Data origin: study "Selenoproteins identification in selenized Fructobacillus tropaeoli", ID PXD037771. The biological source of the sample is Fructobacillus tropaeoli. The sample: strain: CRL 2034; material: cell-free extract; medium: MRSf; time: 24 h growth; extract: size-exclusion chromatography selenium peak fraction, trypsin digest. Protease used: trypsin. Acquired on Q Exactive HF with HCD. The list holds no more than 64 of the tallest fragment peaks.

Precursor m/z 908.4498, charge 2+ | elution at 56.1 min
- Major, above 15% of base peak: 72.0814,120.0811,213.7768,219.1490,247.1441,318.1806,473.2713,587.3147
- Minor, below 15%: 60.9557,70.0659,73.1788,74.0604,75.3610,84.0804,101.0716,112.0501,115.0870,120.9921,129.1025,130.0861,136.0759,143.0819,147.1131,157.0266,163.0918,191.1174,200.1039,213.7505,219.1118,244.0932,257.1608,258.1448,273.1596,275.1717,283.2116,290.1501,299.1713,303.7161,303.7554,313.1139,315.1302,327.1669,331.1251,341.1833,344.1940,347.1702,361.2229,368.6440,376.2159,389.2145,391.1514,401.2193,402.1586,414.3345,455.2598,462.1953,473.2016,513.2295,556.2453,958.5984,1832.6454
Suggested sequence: VFAAGDSATVFYNPTQK
Confidence: 99%
Other contenders: none in contention
Matched intensity: 80%
Bond coverage: 8 of 16
Order not shown by the fragments: V1-F2, G5-Y12
Assigned peaks: b2 (247.1441), a2 (219.1490), b3 (318.1806), y4 (473.2713), imm(F) (120.0811), imm(V) (72.0814), y5 (587.3147), internal AA (143.0819), internal FA (219.1118), internal AAGD (315.1302), y4-H2O (455.2598), y2 (275.1717), internal FAA (290.1501), internal AA-CO (115.0870), internal AGD (244.0932), y1 (147.1131), y2-NH3 (258.1448), internal PTQ (327.1669), y1-NH3 (130.0861), y3 (376.2159), y2-H2O (257.1608), internal FA-CO (191.1174), imm(Y) (136.0759), b4 (389.2145), internal AGDS (331.1251), imm(P) (70.0659), a4 (361.2229), internal AAG (200.1039), internal FAAG (347.1702), y1-H2O (129.1025), imm(K-NH3) (84.0804), imm(T) (74.0604), imm(Q) (101.0716)